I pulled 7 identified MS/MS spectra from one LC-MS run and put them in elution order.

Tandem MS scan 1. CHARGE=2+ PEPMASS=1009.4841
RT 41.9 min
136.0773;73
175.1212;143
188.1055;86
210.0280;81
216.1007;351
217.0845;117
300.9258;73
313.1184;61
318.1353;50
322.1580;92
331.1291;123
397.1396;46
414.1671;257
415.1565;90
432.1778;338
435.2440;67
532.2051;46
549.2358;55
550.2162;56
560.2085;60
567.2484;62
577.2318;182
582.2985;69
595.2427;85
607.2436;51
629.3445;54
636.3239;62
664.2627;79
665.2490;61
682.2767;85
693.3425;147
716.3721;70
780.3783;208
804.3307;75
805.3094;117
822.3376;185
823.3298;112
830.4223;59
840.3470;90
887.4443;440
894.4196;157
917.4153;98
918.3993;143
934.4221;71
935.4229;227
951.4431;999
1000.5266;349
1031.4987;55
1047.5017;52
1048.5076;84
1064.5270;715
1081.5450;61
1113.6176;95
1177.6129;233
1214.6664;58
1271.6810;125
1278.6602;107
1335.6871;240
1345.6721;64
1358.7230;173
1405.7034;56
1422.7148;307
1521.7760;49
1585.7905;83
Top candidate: NTDTYSGTIIGNSGSNLM(+15.99)R via the M+1 peak, almost certain, 99%
Mods: oxidation on M18
Theoretical neutral mass: 2015.9218 Da
Organism: Leuconostoc gelidum
Precursor neutral mass: 2016.954 Da (M+1 peak)
Fragment ions: 136.0773 = immonium Y; 175.1212 = y1; 188.1055 = a2; 216.1007 = b2; 217.0845 = internal-TD; 313.1184 = b3-18; 318.1353 = internal-TDT; 322.1580 = y2; 331.1291 = b3; 414.1671 = b4-18; 432.1778 = b4; 435.2440 = y3; 567.2484 = a5; 577.2318 = b5-18; 595.2427 = b5; 629.3445 = y6-64; 636.3239 = y5; 664.2627 = b6-18; 665.2490 = b6-17; 682.2767 = b6; 693.3425 = y6; 780.3783 = y7; 822.3376 = b8-18; 830.4223 = y8-64; 840.3470 = b8; 887.4443 = y9-64; 894.4196 = y8; 934.4221 = y9-17; 935.4229 = b9-18; 951.4431 = y9; 1000.5266 = y10-64; 1047.5017 = y10-17; 1048.5076 = b10-18; 1064.5270 = y10; 1113.6176 = y11-64; 1177.6129 = y11; 1214.6664 = y12-64; 1271.6810 = y13-64; 1278.6602 = y12; 1335.6871 = y13; 1358.7230 = y14-64; 1405.7034 = y14-17; 1422.7148 = y14; 1521.7760 = y15-64; 1585.7905 = y15

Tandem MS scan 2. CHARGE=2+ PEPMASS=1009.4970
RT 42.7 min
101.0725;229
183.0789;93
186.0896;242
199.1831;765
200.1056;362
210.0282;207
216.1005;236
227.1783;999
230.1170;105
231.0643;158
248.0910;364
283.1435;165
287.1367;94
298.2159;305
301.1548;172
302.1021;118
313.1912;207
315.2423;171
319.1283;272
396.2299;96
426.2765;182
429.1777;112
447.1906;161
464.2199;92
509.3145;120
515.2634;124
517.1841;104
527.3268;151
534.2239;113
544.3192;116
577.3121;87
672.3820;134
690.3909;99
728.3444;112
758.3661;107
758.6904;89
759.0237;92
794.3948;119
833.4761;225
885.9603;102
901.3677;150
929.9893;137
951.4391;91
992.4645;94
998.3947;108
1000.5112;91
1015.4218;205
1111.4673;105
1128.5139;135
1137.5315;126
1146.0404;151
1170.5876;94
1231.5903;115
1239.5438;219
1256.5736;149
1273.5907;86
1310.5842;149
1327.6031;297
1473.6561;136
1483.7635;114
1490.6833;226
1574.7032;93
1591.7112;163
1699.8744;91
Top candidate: LLAQTYAQLNHTESQAND via the M+1 peak, almost certain, 99%
Mods: none
Theoretical neutral mass: 2015.9548 Da
Precursor neutral mass: 2016.979 Da (M+1 peak)
Fragment ions: 101.0725 = immonium Q; 186.0896 = internal-AN; 199.1831 = a2; 200.1056 = internal-AQ; 216.1005 = internal-SQ; 227.1783 = b2; 230.1170 = internal-QT; 231.0643 = y2-17; 248.0910 = y2; 283.1435 = internal-AQT-18; 287.1367 = internal-SQA; 298.2159 = b3; 301.1548 = internal-AQT; 302.1021 = y3-17; 313.1912 = internal-LAQ; 319.1283 = y3; 426.2765 = b4; 429.1777 = y4-18; 447.1906 = y4; 464.2199 = internal-AQTY; 509.3145 = b5-18; 527.3268 = b5; 534.2239 = y5; 672.3820 = b6-18; 690.3909 = b6; 901.3677 = y8; 998.3947 = y9-17; 1015.4218 = y9; 1111.4673 = y10-17; 1128.5139 = y10; 1239.5438 = y11-17; 1256.5736 = y11; 1310.5842 = y12-17; 1327.6031 = y12; 1473.6561 = y13-17; 1483.7635 = b13; 1490.6833 = y13; 1574.7032 = y14-17; 1591.7112 = y14

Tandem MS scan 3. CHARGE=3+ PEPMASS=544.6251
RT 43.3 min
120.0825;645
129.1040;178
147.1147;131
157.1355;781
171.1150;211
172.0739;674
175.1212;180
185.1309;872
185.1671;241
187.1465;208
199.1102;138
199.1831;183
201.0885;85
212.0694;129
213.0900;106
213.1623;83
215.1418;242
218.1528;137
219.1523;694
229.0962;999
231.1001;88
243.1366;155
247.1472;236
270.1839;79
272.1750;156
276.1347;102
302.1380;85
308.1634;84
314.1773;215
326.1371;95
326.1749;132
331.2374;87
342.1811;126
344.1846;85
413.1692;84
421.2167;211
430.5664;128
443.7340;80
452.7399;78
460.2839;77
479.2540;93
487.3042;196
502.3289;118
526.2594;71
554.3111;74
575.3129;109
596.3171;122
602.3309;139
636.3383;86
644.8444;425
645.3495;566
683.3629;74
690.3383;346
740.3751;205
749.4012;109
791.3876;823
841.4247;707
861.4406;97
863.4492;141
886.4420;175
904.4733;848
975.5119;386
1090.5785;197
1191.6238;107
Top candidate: NGGLPTGGLNFDSKPR via the M+2 peak, almost certain, 99%
Mods: none
Theoretical neutral mass: 1628.8271 Da
Organism: Leuconostoc gelidum
Precursor neutral mass: 1630.853 Da (M+2 peak)
Fragment ions: 120.0825 = immonium F; 172.0739 = b2; 175.1212 = y1; 212.0694 = b3-17; 229.0962 = b3; 272.1750 = y2; 342.1811 = b4; 487.3042 = y4; 596.3171 = y11^2; 602.3309 = y5; 644.8444 = y12^2; 645.3495 = y12^2 M+1; 749.4012 = y6; 863.4492 = y7; 1090.5785 = y10; 1191.6238 = y11

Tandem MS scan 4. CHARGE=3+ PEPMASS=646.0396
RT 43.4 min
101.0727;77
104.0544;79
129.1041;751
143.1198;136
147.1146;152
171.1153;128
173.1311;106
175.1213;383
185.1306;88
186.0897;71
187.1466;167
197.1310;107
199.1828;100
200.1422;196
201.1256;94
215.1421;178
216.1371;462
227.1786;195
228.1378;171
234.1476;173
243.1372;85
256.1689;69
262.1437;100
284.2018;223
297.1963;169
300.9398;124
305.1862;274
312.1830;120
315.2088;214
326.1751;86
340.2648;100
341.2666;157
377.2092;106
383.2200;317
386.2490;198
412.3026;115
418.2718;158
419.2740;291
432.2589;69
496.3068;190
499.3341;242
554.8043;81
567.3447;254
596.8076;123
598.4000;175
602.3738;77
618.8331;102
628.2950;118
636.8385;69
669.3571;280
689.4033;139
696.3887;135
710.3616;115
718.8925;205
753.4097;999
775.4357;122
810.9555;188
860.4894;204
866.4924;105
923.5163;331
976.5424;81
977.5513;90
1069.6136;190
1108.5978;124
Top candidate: SKVALVTGAGQGIGEAIAHR via the M+1 peak, almost certain, 99%
Mods: none
Theoretical neutral mass: 1934.0698 Da
Precursor neutral mass: 1935.097 Da (M+1 peak)
Fragment ions: 101.0727 = immonium Q; 143.1198 = internal-VA-28; 171.1153 = internal-VA; 173.1311 = internal-VT-28; 175.1213 = y1; 185.1306 = internal-AL; 186.0897 = internal-GQ; 201.1256 = internal-VT; 216.1371 = b2; 228.1378 = internal-GIG; 256.1689 = internal-AIA; 284.2018 = internal-VAL; 297.1963 = b3-18; 312.1830 = y2; 315.2088 = b3; 377.2092 = y7^2; 383.2200 = y3; 386.2490 = b4; 496.3068 = y4; 499.3341 = b5; 554.8043 = y11^2; 567.3447 = y5; 598.4000 = b6; 618.8331 = y13^2; 669.3571 = y14^2; 696.3887 = y6; 718.8925 = y15^2; 753.4097 = y7; 775.4357 = y16^2; 810.9555 = y17^2; 860.4894 = y18^2; 866.4924 = y8; 923.5163 = y9; 1069.6136 = b12; 1108.5978 = y11

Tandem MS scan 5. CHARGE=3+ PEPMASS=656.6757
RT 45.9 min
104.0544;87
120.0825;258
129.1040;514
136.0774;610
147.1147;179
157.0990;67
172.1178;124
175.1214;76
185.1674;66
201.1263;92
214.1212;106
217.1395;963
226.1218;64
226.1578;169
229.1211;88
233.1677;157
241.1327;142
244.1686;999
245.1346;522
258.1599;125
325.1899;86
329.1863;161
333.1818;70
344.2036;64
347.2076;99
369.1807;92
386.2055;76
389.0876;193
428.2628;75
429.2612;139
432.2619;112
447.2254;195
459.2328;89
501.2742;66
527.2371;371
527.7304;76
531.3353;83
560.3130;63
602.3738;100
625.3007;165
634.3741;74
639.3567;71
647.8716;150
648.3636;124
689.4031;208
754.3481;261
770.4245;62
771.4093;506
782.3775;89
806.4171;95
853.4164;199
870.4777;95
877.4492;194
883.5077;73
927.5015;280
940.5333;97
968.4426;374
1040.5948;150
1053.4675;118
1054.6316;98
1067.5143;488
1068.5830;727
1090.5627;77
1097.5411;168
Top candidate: DKTGVFTGAYGVNPINGEK via the M+1 peak, almost certain, 99%
Mods: none
Theoretical neutral mass: 1965.9796 Da
Organism: Leuconostoc gelidum
Precursor neutral mass: 1967.005 Da (M+1 peak)
Fragment ions: 120.0825 = immonium F; 129.1040 = y1-18; 136.0774 = immonium Y; 147.1147 = y1; 226.1218 = b2-18; 325.1899 = internal-NPI; 329.1863 = y6^2; 333.1818 = y3; 386.2055 = y7^2; 447.2254 = y4; 501.2742 = b5; 560.3130 = y5; 639.3567 = y6-18; 771.4093 = y7; 806.4171 = b8; 870.4777 = y8; 877.4492 = b9; 927.5015 = y9; 1090.5627 = y10; 1097.5411 = b11

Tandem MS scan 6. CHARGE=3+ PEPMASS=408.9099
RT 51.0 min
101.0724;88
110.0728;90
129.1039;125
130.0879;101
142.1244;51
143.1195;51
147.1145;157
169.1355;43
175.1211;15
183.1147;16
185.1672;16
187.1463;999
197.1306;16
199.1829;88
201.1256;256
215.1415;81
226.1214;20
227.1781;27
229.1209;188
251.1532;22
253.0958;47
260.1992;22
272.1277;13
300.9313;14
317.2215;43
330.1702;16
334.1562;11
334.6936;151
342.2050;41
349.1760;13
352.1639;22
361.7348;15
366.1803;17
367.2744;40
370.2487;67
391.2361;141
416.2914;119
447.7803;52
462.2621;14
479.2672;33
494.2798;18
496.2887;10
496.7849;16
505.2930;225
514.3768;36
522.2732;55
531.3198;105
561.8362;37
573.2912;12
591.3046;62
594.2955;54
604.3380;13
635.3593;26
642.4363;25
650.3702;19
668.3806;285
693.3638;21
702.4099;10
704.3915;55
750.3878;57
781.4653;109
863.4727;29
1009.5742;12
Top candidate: TIDLIHDVGLK via the M+1 peak, almost certain, 99%
Mods: none
Theoretical neutral mass: 1222.6921 Da
Precursor neutral mass: 1223.708 Da (M+1 peak)
Fragment ions: 110.0728 = immonium H; 129.1039 = y1-18; 130.0879 = y1-17; 147.1145 = y1; 187.1463 = a2; 197.1306 = b2-18; 199.1829 = internal-LI-28; 201.1256 = internal-ID-28; 215.1415 = b2; 227.1781 = internal-LI; 229.1209 = internal-ID; 251.1532 = internal-IH; 253.0958 = internal-HD; 260.1992 = y2; 272.1277 = internal-DVG; 317.2215 = y3; 330.1702 = b3; 334.6936 = y6^2; 342.2050 = internal-IDL; 352.1639 = internal-HDV; 366.1803 = internal-IHD; 391.2361 = y7^2; 416.2914 = y4; 447.7803 = y8^2; 479.2672 = internal-DLIH; 496.2887 = y9-18^2; 496.7849 = y9-17^2; 505.2930 = y9^2; 531.3198 = y5; 561.8362 = y10^2; 650.3702 = y6-18; 668.3806 = y6; 781.4653 = y7; 1009.5742 = y9

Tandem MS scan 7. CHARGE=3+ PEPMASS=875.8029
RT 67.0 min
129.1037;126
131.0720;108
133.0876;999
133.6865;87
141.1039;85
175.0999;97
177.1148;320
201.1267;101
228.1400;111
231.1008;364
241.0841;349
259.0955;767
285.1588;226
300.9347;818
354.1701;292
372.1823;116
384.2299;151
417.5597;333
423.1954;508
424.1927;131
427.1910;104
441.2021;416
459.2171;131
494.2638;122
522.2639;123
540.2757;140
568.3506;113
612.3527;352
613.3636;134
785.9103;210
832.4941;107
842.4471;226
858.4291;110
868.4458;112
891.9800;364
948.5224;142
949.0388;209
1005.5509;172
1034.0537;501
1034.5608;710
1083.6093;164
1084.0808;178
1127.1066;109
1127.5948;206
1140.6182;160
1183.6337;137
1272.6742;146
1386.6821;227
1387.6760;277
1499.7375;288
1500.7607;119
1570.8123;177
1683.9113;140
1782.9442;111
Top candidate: EELSVGNIVLALDMEQSAISHQLK via the M+1 peak, highly likely, 95%; EELSVGN(+0.98)IVLALDMEQSAISHQLK, less likely, 5%
A deamidated peptide is hard to tell from a heavier isotope of the unmodified one.
Mods: none
Theoretical neutral mass: 2623.3527 Da
Organism: Leuconostoc gelidum
Precursor neutral mass: 2624.387 Da (M+1 peak)
Fragment ions (best match): 129.1037 = y1-18; 201.1267 = internal-LS; 231.1008 = a2; 241.0841 = b2-18; 259.0955 = b2; 285.1588 = internal-GNI; 354.1701 = b3-18; 372.1823 = b3; 384.2299 = internal-VGNI; 441.2021 = b4-18; 459.2171 = b4; 540.2757 = b5-18; 612.3527 = y5; 785.9103 = y14^2; 842.4471 = y15^2; 891.9800 = y16^2; 948.5224 = y17^2; 1005.5509 = y18^2; 1034.0537 = y19^2; 1034.5608 = y19^2 M+1; 1083.6093 = y20^2; 1127.1066 = y21^2; 1140.6182 = y10; 1183.6337 = y22^2; 1386.6821 = y12; 1387.6760 = y12 M+1; 1499.7375 = y13; 1570.8123 = y14; 1683.9113 = y15; 1782.9442 = y16

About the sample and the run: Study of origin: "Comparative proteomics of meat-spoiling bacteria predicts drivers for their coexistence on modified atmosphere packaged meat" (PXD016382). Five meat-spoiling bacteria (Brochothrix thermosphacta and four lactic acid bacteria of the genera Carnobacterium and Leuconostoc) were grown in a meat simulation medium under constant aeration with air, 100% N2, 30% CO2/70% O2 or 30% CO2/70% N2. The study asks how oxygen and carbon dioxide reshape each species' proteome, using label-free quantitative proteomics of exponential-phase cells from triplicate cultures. Conditions of this sample: material: bacterial cells; medium: meat simulation medium; time: exponential growth phase. For digestion, trypsin was used. MS instrument: Q Exactive HF-X | fragmentation: HCD.